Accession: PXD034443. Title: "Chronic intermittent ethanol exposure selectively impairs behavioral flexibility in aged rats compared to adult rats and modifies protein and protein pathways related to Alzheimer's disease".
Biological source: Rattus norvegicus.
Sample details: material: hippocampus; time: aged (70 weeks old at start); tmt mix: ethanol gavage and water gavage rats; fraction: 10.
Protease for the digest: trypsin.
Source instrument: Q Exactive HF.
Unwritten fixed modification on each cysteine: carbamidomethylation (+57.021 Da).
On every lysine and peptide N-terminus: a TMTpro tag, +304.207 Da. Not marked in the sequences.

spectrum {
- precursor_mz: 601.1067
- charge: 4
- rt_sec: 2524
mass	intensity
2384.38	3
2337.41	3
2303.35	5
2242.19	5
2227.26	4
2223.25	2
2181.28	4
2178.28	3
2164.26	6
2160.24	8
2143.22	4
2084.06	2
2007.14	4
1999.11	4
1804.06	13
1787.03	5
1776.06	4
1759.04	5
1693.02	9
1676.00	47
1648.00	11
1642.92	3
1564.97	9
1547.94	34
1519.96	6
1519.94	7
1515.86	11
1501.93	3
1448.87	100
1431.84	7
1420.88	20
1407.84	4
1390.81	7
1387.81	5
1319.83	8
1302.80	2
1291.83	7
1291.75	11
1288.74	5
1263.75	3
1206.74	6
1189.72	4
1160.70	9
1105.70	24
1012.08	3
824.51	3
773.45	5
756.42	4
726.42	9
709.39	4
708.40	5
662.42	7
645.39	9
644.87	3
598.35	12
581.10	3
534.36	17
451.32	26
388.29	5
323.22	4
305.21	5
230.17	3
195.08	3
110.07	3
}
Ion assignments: cleaved tag at 305.21 | y1 at 451.32 | y2-CH4SO at 534.36 | y2 at 598.35 | internal KPD at 645.39 | y3-CH4SO at 662.42 | y3-H2O at 708.40 | y3-NH3 at 709.39 | y3 at 726.42 | b4 at 1105.70 | b5-NH3 at 1189.72 | b5 at 1206.74 | a6 at 1291.83 | b6-NH3 at 1302.80 | b6 at 1319.83 | a7 at 1420.88 | b7-NH3 at 1431.84 | b7 at 1448.87 | a8 at 1519.94 | b8 at 1547.94 | a9 at 1648.00 | b9 at 1676.00 | a10 at 1776.06 | b10-NH3 at 1787.03 | b10 at 1804.06
Putative peptide: RKPDTIEVQQM[+15.9949]K (prob. 0.99)
Theoretical neutral mass: 2400.3981 Da | Explained intensity: 68% | Measured neutral mass: 2400.398 Da